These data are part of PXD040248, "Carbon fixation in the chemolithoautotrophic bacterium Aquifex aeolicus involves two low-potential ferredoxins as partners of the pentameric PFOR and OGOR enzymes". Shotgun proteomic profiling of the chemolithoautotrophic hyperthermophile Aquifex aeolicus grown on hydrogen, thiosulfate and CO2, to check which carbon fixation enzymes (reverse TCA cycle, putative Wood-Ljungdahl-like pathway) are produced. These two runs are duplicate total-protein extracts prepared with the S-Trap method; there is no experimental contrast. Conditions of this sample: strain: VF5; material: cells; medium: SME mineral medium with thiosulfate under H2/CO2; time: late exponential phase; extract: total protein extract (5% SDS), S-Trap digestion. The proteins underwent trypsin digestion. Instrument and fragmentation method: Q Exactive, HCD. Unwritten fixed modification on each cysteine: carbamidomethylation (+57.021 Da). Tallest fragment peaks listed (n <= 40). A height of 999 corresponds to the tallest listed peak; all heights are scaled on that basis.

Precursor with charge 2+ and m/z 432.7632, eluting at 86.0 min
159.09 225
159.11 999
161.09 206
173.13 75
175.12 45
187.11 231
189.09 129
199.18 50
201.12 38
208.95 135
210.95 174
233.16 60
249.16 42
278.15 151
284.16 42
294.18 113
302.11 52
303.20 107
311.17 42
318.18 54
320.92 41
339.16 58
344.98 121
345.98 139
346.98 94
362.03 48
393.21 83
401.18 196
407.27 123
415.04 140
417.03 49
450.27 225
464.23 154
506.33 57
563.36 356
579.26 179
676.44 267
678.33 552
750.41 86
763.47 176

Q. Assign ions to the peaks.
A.
| m/z | ion |
|---|---|
| 303.20 | y3 |
| 450.27 | y4 |
| 563.36 | y5 |
| 676.44 | y6 |
| 763.47 | y7 |
| 189.09 | b2 |
| 284.16 | b3-H2O |
| 161.09 | a2 |
| 318.18 | int. LFG |

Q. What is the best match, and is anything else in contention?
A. {"TSILFGVK": "almost certain"}

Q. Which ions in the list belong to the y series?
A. y3, y4, y5, y6 and y7.

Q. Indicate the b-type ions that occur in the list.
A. b2.

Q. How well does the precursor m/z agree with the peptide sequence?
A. Expected m/z 432.7631; deviation +0.2 ppm.